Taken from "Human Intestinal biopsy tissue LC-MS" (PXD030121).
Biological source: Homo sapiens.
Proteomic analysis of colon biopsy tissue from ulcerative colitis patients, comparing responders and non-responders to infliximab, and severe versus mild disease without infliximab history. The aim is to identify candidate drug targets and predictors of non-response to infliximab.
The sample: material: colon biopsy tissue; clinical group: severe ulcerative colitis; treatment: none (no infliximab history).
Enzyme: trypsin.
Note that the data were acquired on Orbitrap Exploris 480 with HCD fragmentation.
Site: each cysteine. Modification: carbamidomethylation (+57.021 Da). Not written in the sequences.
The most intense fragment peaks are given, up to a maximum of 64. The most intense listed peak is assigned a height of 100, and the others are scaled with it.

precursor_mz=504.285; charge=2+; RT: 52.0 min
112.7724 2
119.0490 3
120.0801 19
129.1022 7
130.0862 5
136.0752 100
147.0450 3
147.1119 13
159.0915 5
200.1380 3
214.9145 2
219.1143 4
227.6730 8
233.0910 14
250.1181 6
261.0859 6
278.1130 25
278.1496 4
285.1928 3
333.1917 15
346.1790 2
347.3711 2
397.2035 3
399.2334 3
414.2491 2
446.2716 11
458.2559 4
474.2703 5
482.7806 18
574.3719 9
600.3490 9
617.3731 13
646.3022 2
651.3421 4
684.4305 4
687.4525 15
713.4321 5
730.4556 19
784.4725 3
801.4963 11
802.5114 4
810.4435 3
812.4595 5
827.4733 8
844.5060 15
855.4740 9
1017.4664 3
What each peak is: 129.1022 (y1-H2O), 130.0862 (y1-NH3), 136.0752 (imm Y), 147.1119 (y1), 159.0915 (imm W), 250.1181 (a2), 261.0859 (b2-NH3), 278.1130 (b2), 285.1928 (int. IK(carb)), 333.1917 (y2), 399.2334 (int. NIK(carb)), 414.2491 (y6-NH3^2), 446.2716 (y3), 600.3490 (y4-NH3), 617.3731 (y4), 713.4321 (y5-NH3), 730.4556 (y5), 827.4733 (y6-NH3), 844.5060 (y6)
Putative peptide: YNIK(carb)LWK
How sure: 90%
Also possible: -
Modifications: carbamylation on K4; Explained intensity: 62%; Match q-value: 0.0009; Observed mass: 1006.555 Da